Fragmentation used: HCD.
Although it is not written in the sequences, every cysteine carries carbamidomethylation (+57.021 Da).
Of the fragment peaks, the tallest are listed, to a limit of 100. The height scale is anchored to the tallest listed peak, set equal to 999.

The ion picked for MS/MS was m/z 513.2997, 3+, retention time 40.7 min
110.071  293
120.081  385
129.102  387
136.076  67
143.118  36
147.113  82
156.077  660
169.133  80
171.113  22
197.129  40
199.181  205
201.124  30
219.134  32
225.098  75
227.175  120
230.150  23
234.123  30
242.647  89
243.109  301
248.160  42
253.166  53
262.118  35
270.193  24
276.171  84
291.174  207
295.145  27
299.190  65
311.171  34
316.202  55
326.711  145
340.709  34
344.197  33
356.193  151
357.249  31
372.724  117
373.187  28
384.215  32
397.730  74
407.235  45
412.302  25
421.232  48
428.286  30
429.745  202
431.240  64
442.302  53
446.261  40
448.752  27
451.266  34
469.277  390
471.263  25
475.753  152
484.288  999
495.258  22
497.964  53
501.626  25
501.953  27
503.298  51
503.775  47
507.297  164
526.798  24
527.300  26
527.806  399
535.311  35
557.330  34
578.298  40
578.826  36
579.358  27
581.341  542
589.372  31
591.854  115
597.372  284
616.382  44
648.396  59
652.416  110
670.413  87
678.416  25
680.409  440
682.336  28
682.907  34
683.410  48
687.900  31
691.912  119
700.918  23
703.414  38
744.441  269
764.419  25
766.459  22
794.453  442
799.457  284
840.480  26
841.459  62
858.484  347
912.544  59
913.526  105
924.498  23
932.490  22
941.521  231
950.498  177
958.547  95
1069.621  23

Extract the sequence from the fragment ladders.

The precursor m/z of 513.2997 at charge 3+ translates to a neutral mass of 1536.877 Da.

For the y series, read from the C-terminus and start from water plus a proton (19.018):
y1 156.077: +137.059 = H
y2 243.109: +87.032 = S
y3 356.193: +113.084 = L/I
y4 469.277: +113.084 = L/I
y5 597.372: +128.095 = K
y6 744.441: +147.069 = F
y7 858.484: +114.043 = N
MH+ exceeds the last y ion by 679.40, corresponding to a gap (residues unknown)

With a proton (1.007) as the starting point, the b ladder from the N-terminus reads:
b2 270.193: +269.186 = a gap, perhaps L/I + R
b4 484.288: +214.095 = a gap, perhaps D + V
b5 581.341: +97.053 = P
b6 680.409: +99.068 = V
b7 794.453: +114.044 = N
b8 941.521: +147.068 = F
b9 1069.621: +128.100 = K

These singly charged ions give only part of the sequence: [269.186][214.095]PVNFKLLSH. L stands for leucine or isoleucine, which have the same mass.

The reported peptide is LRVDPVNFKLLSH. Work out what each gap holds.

LR accounts for the 269.186 gap (calc. 269.185).
VD accounts for the 214.095 gap (calc. 214.095).
The peptide's calculated mass is 1536.878 Da.

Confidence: 99%
Assigned peaks:
imm. H 110.07
imm. F 120.08
y1+ 156.08
int. PV-CO 169.13
int. PV 197.13
int. LL-CO 199.18
int. LS 201.12
y2-H2O+ 225.10
int. LL 227.18
int. NF-CO 234.12
b4++ 242.65
y2+ 243.11
b2-NH3+ 253.17
int. NF 262.12
b2+ 270.19
int. FK 276.17
b5++ 291.17
y5++ 299.19
int. PVN 311.17
b6++ 340.71
y3+ 356.19
y6++ 372.72
b7++ 397.73
y7-NH3++ 421.23
y7++ 429.75
int. KLLS 442.30
y4-H2O+ 451.27
y4+ 469.28
b8++ 471.26
b4+ 484.29
int. NFKL 503.30
p-H2O+++ 507.30
b9-NH3++ 526.80
b9-NH3++ isotope 527.30
y9++ 527.81
b9++ 535.31
y5-H2O+ 579.36
b5+ 581.34
b10++ 591.85
y5+ 597.37
b11++ 648.40
a6+ 652.42
b6+ 680.41
b12-H2O++ 682.91
b12-H2O++ isotope 683.41
b12++ 691.91
y6+ 744.44
a7+ 766.46
b7+ 794.45
y7-H2O+ 840.48
y7-NH3+ 841.46
y7+ 858.48
a8+ 913.53
b8-NH3+ 924.50
b8+ 941.52
b9+ 1069.62